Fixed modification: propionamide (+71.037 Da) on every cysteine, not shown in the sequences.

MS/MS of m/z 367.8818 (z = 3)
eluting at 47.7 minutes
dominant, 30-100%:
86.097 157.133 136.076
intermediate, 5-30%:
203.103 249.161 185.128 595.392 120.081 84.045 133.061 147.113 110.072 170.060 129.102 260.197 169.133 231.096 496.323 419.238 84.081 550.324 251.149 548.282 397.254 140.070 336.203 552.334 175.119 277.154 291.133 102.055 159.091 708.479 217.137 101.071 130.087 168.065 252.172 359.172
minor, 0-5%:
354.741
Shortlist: {"TEYLVVHLK": 0.99}
Mods: none | Elemental formula: C52H84N12O14 | Calculated mass: 1100.6230 Da | Share of listed intensity explained: 61% | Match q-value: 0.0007 | From protein: Aminopeptidase N (ANPEP, P79098) | Position in protein: 156-164 | Taxon: Bos taurus | Observed mass: 1100.624 Da
Peak identities: {"E-H2O immonium": 84.045, "K-NH3 immonium": 84.081, "L/I immonium": 86.097, "E immonium": 102.055, "H immonium": 110.072, "y1-H2O+": 129.102, "y1-NH3+": 130.087, "Y immonium": 136.076, "y1+": 147.113, "a2+": 203.103, "b2+": 231.096, "int YL-CO": 249.161, "int HL": 251.149, "y2+": 260.197, "int YL": 277.154, "int VVH": 336.203, "y6++": 354.741, "y3+": 397.254, "y4+": 496.323, "y5+": 595.392, "y6+": 708.479}

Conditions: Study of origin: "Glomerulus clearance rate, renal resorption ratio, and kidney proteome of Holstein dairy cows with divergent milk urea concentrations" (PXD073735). The sample analysed here came from Bos taurus. Kidney cortex and medulla powder was lysed, separated by SDS-PAGE, and each lane cut into 10 slices for in-gel trypsin digestion. Peptides were run on EASY-nLC 1200 C18 nanoLC with a Q Exactive HF Orbitrap; slice data merged per animal. Recorded for this sample: strain: German Holstein; material: kidney cortex and medulla; medium: total mixed ration, 15% crude protein. Proteins were proteolysed with trypsin. Measurements were performed with Q Exactive HF as the instrument.